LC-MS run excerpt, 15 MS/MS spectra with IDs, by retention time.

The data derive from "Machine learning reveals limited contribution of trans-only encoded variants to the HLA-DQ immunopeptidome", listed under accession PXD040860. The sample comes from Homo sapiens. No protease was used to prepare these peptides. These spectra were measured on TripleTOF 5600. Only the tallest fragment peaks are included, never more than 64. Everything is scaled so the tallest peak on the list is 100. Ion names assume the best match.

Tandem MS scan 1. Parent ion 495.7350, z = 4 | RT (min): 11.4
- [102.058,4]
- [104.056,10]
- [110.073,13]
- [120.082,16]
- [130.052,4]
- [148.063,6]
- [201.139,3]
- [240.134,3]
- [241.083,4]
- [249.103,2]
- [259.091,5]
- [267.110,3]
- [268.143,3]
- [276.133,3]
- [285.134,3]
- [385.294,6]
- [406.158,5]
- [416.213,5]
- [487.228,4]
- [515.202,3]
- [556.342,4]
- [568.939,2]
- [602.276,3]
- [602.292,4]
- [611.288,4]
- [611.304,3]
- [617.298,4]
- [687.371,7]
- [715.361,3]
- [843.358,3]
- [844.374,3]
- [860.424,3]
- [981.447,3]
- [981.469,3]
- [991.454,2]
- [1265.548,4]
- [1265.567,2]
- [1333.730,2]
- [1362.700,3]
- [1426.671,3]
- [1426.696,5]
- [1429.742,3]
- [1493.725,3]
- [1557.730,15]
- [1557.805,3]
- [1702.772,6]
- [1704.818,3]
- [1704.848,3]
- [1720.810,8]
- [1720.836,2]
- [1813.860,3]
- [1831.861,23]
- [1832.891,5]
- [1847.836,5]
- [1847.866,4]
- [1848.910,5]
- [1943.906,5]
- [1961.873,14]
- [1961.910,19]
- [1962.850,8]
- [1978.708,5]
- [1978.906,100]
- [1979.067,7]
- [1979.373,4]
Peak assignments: imm. M 104.056, imm. H 110.073, imm. F 120.082, y1-18 130.052, y1 148.063, y2-17 259.091, y3-17 406.158, b3 416.213, b7-18(2+) 487.228, b13(3+) 568.939, b4 602.292, b5 715.361, y7-18 843.358, b13-17(2+) 844.374, b7 991.454, y10 1265.548, b12 1557.730, y13-18 1702.772, b13 1704.818, y13 1720.810, y14-17 1831.861, b14 1832.891, y14 1848.910
Candidate: MQRWIM(ox)EKTAEHFQE (0.99)
Formula: C86H130N24O26S2
Monoisotopic mass: 1978.9030 Da
Explained intensity: 35%
Cleavages seen: 9 of 14
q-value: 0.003
Taxon: Homo sapiens

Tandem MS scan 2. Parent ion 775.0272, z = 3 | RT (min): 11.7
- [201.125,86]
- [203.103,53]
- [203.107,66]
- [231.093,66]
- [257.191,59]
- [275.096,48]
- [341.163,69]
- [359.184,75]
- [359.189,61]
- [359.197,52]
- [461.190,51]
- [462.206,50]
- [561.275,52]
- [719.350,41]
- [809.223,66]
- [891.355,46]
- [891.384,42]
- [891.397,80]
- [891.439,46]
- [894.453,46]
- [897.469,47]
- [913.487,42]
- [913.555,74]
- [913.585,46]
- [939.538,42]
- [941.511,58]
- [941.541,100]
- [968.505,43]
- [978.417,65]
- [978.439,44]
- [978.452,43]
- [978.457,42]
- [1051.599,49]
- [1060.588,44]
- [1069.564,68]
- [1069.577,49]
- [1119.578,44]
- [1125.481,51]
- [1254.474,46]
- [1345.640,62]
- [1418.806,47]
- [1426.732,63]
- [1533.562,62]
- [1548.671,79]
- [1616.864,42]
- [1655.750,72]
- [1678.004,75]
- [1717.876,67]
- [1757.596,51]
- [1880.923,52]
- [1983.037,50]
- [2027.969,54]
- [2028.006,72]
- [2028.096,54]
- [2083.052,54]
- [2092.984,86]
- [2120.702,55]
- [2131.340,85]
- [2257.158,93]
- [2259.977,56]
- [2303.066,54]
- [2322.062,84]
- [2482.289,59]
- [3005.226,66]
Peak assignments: a2 203.103, b2 231.093, y3 359.189, y4 462.206, y5 561.275, y7 719.350, y9 891.384, b9 941.511, y10 978.417, b10 1069.564, y12 1254.474, b12 1345.640, y20 2092.984
Candidate: TESPSRGLIQEM(ox)SGDASVCPDK (0.90)
Formula: C93H155N27O38S2
Monoisotopic mass: 2322.0468 Da
Explained intensity: 20%
Cleavages seen: 9 of 21
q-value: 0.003
Taxon: Homo sapiens

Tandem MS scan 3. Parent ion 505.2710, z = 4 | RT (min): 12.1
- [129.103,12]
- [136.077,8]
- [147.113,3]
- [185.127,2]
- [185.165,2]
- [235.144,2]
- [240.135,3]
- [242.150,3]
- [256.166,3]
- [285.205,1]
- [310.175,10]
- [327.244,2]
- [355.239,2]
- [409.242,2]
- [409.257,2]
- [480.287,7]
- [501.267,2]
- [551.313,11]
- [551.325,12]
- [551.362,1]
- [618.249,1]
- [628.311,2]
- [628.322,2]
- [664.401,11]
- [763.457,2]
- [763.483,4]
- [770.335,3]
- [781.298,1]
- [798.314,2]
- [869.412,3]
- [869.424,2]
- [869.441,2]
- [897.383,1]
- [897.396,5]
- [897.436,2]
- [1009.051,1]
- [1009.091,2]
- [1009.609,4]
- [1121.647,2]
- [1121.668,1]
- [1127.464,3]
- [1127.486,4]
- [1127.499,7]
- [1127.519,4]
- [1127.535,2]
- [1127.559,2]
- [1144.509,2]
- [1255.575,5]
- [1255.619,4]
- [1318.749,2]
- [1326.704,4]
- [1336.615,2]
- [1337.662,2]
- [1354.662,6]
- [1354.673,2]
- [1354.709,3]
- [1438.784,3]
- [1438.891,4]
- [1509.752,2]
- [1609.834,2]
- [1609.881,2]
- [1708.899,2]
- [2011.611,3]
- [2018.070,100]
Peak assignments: imm. Y 136.077, y2 310.175, y4 551.313, b11(2+) 628.311, y5 664.401, y6 763.483, b11 1255.575, b12-17 1337.662, b12 1354.662, b15 1708.899
Candidate: KVLEDFVDGDHVILQKY (0.90)
Formula: C93H144N22O28
Monoisotopic mass: 2017.0520 Da
Explained intensity: 19%
Cleavages seen: 4 of 16
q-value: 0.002
Taxon: Homo sapiens

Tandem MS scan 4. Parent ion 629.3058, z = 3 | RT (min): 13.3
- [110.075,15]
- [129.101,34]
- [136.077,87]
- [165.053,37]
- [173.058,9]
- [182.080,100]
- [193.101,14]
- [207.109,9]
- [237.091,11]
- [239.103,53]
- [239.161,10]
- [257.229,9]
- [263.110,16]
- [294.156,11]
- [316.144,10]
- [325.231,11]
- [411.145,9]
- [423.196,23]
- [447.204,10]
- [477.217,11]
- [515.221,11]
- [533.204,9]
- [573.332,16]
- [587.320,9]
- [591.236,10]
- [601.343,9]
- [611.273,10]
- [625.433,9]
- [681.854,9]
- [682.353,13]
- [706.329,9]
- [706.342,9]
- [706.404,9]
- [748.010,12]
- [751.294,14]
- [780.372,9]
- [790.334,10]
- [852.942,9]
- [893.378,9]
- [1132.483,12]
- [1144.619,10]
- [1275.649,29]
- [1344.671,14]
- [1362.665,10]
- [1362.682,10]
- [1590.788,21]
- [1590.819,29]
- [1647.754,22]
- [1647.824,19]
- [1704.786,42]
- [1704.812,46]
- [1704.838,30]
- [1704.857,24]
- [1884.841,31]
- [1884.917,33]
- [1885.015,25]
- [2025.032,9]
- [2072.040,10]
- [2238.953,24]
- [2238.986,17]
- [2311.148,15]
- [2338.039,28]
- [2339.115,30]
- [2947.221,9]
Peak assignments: imm. Y 136.077, y1 182.080, y2 239.103, y4 411.145, b5 573.332, y6 611.273, b13(2+) 681.854, b13(2+) iso1 682.353, b11 1144.619, b12 1275.649, b13-18 1344.671, b13 1362.682, b15 1590.788, b16 1647.824, b17 1704.838
Candidate: IAKIM(ox)KGEADAMSLDGGY (0.85); else anything else (0.15)
Formula: C80H132N20O28S2
Monoisotopic mass: 1884.8961 Da
Explained intensity: 35%
Cleavages seen: 8 of 17
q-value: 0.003
Taxon: Bos taurus

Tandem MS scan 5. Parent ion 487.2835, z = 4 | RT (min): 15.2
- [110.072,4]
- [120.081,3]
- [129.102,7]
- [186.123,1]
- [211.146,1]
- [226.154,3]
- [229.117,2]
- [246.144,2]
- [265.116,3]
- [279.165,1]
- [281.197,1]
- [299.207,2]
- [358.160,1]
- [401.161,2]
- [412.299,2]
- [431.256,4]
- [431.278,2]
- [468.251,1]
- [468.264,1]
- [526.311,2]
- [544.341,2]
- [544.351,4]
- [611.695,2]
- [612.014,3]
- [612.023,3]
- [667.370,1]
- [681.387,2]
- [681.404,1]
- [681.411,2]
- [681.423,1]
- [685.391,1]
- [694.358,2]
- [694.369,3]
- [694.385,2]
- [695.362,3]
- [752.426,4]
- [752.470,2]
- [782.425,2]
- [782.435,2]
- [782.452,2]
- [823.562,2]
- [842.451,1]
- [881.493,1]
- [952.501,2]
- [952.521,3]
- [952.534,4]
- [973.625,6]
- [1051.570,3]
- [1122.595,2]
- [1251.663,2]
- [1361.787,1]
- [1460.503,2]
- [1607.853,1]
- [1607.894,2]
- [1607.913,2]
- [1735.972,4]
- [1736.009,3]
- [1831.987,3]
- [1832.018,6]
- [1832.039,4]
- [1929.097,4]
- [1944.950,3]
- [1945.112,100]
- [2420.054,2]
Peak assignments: imm. H 110.072, b2 211.146, y2-17 229.117, y2 246.144, y4 431.256, y9-17(2+) 468.251, b13(3+) 468.264, y5 544.341, y6 681.404, y8 881.493, y9 952.521, y10 1051.570, y12 1251.663, y15 1607.894, y16 1735.972
Candidate: LPKKLDEAVAEAHLGKLN (0.90)
Formula: C87H148N24O26
Monoisotopic mass: 1945.0997 Da
Explained intensity: 13%
Cleavages seen: 10 of 17
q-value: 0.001
Taxon: Homo sapiens

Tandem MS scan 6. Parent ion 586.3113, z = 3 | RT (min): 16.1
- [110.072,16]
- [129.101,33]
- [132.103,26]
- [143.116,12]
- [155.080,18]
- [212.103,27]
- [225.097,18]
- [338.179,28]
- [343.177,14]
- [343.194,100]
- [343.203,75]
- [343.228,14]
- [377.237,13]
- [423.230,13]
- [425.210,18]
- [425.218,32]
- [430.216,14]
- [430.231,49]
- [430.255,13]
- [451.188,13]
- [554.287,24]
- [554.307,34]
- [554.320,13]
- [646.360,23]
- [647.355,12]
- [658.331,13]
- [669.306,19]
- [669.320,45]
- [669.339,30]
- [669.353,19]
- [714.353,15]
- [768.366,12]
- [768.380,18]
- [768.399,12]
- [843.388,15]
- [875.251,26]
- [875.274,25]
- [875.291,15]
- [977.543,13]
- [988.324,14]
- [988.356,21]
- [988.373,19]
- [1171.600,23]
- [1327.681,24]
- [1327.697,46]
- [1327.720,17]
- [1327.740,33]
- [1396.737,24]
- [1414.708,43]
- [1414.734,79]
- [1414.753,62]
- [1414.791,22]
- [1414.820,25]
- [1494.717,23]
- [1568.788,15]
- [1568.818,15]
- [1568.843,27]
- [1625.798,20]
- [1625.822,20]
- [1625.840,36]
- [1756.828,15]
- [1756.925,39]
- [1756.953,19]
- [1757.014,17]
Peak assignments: y1 132.103, b2 155.080, b3 212.103, y4 343.194, b5-18 423.230, y5 430.231, b7 714.353, b8 843.388, b13 1327.697, b14-18 1396.737, b14 1414.734, b16 1568.818, b17 1625.822, precursor 1756.925
Candidate: GPGKTSWEKGSLVSPGGL (0.90)
Formula: C78H125N21O25
Monoisotopic mass: 1755.9155 Da
Explained intensity: 30%
Cleavages seen: 8 of 17
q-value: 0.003
Taxon: Homo sapiens

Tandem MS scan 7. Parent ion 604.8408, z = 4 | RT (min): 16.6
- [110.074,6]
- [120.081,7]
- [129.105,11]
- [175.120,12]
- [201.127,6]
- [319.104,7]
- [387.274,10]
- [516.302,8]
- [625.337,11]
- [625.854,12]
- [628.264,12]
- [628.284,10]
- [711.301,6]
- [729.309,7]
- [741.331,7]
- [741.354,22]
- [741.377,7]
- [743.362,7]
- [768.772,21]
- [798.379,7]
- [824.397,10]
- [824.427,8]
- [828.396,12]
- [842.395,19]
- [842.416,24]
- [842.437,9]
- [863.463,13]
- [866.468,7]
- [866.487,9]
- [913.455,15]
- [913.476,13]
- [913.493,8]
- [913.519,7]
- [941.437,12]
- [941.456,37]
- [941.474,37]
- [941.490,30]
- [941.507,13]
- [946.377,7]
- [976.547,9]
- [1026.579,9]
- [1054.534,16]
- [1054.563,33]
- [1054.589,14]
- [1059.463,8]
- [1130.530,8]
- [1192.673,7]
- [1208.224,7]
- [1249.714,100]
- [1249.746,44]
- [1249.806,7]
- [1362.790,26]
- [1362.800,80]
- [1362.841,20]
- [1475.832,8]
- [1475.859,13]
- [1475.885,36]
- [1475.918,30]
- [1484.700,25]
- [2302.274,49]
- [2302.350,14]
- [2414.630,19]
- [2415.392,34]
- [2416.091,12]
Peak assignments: imm. H 110.074, y1 175.120, y3 387.274, b7 741.354, b8-18 824.397, b8 842.395, y8 866.487, a9 913.476, b9 941.474, b10 1054.563, y12 1249.714, y13 1362.800, y14 1475.885
Candidate: IPDRSGDTVLIGAVRGGHVEIVR (0.90)
Formula: C104H178N34O32
Monoisotopic mass: 2415.3346 Da
Explained intensity: 35%
Cleavages seen: 8 of 22
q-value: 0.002
Taxon: Homo sapiens

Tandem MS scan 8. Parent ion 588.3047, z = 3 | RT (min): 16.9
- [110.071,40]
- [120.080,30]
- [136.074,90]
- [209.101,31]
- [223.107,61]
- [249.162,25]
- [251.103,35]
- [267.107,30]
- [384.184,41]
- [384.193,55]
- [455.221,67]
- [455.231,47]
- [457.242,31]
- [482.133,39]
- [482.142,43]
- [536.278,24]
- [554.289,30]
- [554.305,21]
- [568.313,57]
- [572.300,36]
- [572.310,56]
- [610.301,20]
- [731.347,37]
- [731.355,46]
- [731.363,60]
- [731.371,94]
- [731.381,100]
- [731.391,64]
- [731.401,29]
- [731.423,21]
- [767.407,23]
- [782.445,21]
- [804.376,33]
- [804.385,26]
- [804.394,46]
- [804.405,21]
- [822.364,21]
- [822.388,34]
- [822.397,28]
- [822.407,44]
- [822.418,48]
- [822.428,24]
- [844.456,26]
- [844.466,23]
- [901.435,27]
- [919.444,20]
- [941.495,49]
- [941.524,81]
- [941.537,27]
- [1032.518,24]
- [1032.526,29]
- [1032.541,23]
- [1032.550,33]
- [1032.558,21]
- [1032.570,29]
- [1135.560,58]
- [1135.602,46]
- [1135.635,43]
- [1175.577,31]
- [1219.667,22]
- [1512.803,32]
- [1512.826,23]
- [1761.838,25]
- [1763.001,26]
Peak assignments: imm. H 110.071, imm. Y 136.074, a2 223.107, b2 251.103, y3 384.184, y4 455.221, y5 568.313, PKATSS internal 572.300, y6 731.371, b8-18 804.385, b8 822.397, y7 844.456, b9-18 901.435, b9 919.444, y8 941.495, b10 1032.541, y14 1512.803
Candidate: YSPKATSSPLYLAHEV (0.90)
Formula: C81H123N19O25
Monoisotopic mass: 1761.8938 Da
Explained intensity: 31%
Cleavages seen: 7 of 15
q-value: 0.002
Taxon: Homo sapiens

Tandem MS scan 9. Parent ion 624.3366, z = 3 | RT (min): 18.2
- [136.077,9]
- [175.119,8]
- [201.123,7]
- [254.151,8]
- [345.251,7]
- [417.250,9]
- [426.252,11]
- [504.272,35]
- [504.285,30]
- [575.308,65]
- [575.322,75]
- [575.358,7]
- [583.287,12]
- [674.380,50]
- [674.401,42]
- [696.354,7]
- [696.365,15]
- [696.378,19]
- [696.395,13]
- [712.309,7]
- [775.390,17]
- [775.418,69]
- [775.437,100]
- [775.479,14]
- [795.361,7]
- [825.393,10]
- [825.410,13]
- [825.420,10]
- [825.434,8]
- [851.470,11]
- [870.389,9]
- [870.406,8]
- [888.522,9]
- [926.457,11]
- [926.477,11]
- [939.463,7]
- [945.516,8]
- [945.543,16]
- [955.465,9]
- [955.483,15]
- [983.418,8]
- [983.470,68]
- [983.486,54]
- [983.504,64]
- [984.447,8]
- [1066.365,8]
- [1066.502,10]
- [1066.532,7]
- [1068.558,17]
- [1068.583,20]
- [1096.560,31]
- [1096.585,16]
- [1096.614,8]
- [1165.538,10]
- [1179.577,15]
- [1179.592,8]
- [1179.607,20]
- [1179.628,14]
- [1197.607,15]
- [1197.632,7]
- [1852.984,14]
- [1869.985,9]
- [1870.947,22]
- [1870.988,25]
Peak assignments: y1 175.119, TV internal 201.123, y3 417.250, y4 504.272, y5 575.308, PRDVD internal 583.287, y6 674.380, b6 696.365, b15-18(2+) 775.418, y7 775.437, b7 825.410, y8 888.522, b8 926.457, y9 945.543, a9 955.483, b9 983.486, b10 1096.560, b11-18 1179.607, b11 1197.607, precursor 1870.988
Candidate: IPRDVDETGITVASLER (0.99)
Formula: C79H135N23O29
Monoisotopic mass: 1869.9796 Da
Explained intensity: 45%
Cleavages seen: 10 of 16
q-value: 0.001
Taxon: Homo sapiens

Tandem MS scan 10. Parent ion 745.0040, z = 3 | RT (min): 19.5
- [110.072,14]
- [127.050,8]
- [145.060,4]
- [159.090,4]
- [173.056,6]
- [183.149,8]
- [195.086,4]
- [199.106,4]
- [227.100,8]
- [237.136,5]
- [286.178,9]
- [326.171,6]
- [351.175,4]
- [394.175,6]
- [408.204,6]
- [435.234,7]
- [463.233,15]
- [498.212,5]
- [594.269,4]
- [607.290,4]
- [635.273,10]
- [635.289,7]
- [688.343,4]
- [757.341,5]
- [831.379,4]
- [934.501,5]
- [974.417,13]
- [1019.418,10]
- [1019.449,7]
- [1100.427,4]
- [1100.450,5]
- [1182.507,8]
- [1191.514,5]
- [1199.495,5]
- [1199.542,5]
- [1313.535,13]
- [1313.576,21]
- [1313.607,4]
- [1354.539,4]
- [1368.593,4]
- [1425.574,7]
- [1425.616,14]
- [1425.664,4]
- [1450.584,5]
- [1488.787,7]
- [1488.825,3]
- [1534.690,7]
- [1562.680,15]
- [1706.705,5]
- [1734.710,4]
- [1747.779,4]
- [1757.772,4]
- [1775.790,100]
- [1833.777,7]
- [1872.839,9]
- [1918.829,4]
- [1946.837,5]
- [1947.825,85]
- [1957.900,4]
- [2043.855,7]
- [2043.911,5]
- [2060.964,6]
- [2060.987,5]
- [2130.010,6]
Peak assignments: imm. H 110.072, a2 145.060, imm. W 159.090, b2 173.056, y3 286.178, PEV internal 326.171, HVN internal 351.175, PEVH internal 463.233, b5 498.212, b6 635.273, PEVHPQ internal 688.343, b17(2+) 974.417, b11 1191.514, b12 1354.539, b15 1734.710, b16 1833.777, y17-17 1946.837, b17 1947.825, y18-17 2043.911, y18 2060.964
Candidate: GDPEVHPQSEDYWGHVNPIG (0.90)
Formula: C99H137N27O33
Monoisotopic mass: 2231.9872 Da
Explained intensity: 36%
Cleavages seen: 8 of 19
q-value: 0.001
Taxon: Homo sapiens

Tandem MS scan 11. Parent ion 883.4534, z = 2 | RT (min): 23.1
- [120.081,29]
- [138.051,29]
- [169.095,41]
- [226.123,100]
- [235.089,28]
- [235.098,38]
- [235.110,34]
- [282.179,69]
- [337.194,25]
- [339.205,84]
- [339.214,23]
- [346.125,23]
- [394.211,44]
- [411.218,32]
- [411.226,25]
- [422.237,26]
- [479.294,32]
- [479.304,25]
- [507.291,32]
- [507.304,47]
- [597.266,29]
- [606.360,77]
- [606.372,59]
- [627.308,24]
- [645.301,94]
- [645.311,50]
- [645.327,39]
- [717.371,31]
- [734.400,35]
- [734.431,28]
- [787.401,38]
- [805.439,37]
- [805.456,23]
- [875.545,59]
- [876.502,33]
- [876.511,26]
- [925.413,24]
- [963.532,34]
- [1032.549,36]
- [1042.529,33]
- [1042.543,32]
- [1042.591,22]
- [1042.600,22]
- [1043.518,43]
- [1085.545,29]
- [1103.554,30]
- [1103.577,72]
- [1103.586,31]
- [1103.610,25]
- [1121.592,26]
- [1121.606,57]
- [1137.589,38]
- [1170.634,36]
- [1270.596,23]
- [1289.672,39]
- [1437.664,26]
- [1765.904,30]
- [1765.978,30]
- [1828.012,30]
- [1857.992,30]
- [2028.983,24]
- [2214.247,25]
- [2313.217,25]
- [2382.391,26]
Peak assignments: b2 169.095, y2 235.089, PAL internal 282.179, PQI internal 339.205, y3-18 346.125, b4 394.211, PALE internal 411.226, a5 479.294, b5 507.291, b6 606.360, y6-18 627.308, y6 645.311, b7 734.431, b8 805.456, b9 876.502, b10 963.532, b11-18 1032.549, b12-18 1103.586, b12 1121.592, b14 1289.672, precursor 1765.904
Candidate: PAPQIVQAASSAPALETD (0.99)
Formula: C76H124N20O28
Monoisotopic mass: 1764.8894 Da
Explained intensity: 34%
Cleavages seen: 11 of 17
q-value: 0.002
Taxon: Homo sapiens

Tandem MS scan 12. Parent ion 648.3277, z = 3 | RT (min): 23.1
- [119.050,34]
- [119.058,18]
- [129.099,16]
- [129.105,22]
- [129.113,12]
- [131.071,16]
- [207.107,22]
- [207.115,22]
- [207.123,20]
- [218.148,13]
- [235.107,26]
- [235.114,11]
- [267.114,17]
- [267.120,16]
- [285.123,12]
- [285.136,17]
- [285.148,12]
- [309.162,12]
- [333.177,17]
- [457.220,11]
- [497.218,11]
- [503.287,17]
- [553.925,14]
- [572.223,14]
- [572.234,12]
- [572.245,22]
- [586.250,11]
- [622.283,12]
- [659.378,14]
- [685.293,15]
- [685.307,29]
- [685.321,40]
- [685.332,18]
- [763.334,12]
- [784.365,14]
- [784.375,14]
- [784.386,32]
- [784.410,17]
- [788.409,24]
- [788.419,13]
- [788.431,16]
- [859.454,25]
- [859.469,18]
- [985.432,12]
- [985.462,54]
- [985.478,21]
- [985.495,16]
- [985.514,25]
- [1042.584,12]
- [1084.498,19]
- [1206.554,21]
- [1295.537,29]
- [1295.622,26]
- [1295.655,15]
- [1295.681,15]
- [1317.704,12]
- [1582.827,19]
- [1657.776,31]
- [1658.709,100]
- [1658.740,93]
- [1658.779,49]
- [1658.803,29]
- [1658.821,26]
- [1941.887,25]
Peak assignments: b6 572.234, y6 659.378, b7 685.321, b8 784.386, y7 788.419, y8 859.454, b11 985.462
Candidate: DPSSGQLVSGGVAEEAKQAL (0.90)
Formula: C81H135N23O32
Monoisotopic mass: 1941.9643 Da
Explained intensity: 14%
Cleavages seen: 7 of 19
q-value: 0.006
Taxon: Homo sapiens

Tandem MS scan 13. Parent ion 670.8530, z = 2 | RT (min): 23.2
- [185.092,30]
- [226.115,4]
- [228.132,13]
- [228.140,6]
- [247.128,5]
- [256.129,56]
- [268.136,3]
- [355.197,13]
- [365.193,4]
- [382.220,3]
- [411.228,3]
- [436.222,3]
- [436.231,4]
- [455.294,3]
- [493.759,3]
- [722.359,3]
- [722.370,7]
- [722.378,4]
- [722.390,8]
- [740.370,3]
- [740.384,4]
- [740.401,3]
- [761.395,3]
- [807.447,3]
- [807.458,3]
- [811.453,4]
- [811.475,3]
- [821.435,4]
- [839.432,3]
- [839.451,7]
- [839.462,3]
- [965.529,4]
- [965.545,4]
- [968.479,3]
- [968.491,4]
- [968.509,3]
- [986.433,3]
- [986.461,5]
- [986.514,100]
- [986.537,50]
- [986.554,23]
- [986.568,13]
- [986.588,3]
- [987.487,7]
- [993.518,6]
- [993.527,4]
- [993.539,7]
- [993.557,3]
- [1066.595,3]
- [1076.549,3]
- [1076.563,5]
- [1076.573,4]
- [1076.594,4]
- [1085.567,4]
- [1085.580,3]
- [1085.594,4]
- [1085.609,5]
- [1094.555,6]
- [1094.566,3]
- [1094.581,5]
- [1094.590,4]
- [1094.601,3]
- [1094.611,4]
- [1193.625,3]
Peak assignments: b2 185.092, a3 228.132, y2 247.128, b3 256.129, b4 355.197, PQR internal 382.220, y7-18(2+) 436.222, y8(2+) 493.759, PQRAWT internal 740.384, y6 761.395, b8 807.447, a9 965.529, y8-18 968.491, y8 986.514, b9 993.527, b10-18 1076.563, y9 1085.580, b10 1094.581, b11 1193.625
Candidate: (ac)-AAAVPQRAWTVE (0.99)
Formula: C60H93N17O18
Monoisotopic mass: 1339.6884 Da
Explained intensity: 51%
Cleavages seen: 8 of 11
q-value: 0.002
Taxon: Homo sapiens

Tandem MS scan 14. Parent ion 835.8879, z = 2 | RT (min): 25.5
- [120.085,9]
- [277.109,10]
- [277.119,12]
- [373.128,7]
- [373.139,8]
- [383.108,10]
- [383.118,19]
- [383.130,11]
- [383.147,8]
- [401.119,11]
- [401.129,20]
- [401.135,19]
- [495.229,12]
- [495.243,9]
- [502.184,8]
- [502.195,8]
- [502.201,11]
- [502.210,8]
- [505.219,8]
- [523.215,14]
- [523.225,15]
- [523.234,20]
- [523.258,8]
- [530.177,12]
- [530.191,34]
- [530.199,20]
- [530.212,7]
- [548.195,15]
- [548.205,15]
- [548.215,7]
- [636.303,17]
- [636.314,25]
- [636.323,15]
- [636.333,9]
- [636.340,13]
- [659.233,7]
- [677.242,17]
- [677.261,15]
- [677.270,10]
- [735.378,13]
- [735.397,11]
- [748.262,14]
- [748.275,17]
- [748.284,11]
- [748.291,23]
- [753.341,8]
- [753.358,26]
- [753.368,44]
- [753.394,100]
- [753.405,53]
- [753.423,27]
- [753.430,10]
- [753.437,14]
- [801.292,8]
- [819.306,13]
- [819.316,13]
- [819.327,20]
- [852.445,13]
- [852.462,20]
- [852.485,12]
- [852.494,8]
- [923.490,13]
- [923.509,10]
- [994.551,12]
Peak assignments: b4-18 383.118, b4 401.129, PSNSH internal 523.225, b5-18 530.191, b5 548.195, PSNSHI internal 636.314, b6-18 659.233, b6 677.242, y7-18 735.378, b7 748.275, y7 753.394, b8-18 801.292, b8 819.316, y8 852.462, y9 923.490, y10 994.551
Candidate: (pyro)-QSDSFEAAVPSNSHIV (0.90)
Formula: C72H107N19O27
Monoisotopic mass: 1669.7584 Da
Explained intensity: 34%
Cleavages seen: 6 of 15
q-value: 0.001
Taxon: Homo sapiens

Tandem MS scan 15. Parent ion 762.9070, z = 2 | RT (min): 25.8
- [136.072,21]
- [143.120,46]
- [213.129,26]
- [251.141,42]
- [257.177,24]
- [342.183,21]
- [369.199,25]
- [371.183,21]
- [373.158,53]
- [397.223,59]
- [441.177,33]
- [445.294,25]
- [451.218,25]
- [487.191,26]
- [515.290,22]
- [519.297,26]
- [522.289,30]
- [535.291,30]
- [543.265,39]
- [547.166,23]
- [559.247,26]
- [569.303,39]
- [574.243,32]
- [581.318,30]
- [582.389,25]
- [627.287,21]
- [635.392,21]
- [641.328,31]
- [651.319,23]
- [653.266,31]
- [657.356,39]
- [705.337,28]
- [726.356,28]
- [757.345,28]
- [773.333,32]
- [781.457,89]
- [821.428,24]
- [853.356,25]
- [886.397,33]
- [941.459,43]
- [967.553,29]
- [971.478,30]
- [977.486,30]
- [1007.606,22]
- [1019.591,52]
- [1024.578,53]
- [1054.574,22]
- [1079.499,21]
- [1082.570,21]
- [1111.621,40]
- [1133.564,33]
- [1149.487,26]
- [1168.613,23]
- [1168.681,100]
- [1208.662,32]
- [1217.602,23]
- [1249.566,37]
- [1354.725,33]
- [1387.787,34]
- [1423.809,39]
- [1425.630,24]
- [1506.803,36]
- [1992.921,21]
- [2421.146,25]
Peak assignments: a2 143.120, y3 397.223, b9-18 726.356, y7 781.457, y9 967.553, y10 1024.578, y11 1111.621, y12 1168.613
Candidate: VAGEGSGSVSLALHLQ (0.90)
Formula: C65H109N19O23
Monoisotopic mass: 1523.7944 Da
Explained intensity: 18%
Cleavages seen: 6 of 15
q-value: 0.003
Taxon: Homo sapiens